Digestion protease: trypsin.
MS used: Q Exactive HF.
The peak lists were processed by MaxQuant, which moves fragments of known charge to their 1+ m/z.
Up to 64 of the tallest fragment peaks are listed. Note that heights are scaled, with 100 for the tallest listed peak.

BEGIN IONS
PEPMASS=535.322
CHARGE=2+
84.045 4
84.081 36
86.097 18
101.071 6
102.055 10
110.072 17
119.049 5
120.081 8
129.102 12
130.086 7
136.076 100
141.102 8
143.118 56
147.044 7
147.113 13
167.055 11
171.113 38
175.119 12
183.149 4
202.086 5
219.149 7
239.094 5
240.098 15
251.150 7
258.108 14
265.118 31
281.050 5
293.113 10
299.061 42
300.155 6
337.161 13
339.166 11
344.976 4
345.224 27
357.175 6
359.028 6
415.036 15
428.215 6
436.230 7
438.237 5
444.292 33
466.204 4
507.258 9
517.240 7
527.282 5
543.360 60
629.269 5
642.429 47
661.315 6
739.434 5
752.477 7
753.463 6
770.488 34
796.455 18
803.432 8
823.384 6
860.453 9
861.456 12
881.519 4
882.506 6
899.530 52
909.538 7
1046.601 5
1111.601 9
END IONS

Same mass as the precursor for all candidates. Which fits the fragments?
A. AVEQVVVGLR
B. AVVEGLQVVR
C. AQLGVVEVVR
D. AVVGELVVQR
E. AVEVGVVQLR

A, AVEQVVVGLR. Matched fragment ions of the b and y series: 11 for A, 4 for B, 2 for C, 3 for D and 5 for E.

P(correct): 0.99
Assignments: 84.045 = immonium E-H2O | 86.097 = immonium L/I | 101.071 = immonium Q | 102.055 = immonium E | 143.118 = a_2 | 171.113 = b_2 | 175.119 = y_1 | 240.098 = int. EQ-H2O | 258.108 = int. EQ | 300.155 = b_3 | 339.166 = int. VEQ-H2O | 345.224 = y_3 | 357.175 = int. VEQ | 428.215 = b_4 | 444.292 = y_4 | 527.282 = b_5 | 543.360 = y_5 | 642.429 = y_6 | 753.463 = y_7-NH3 | 770.488 = y_7 | 881.519 = y_8-H2O | 882.506 = y_8-NH3 | 899.530 = y_8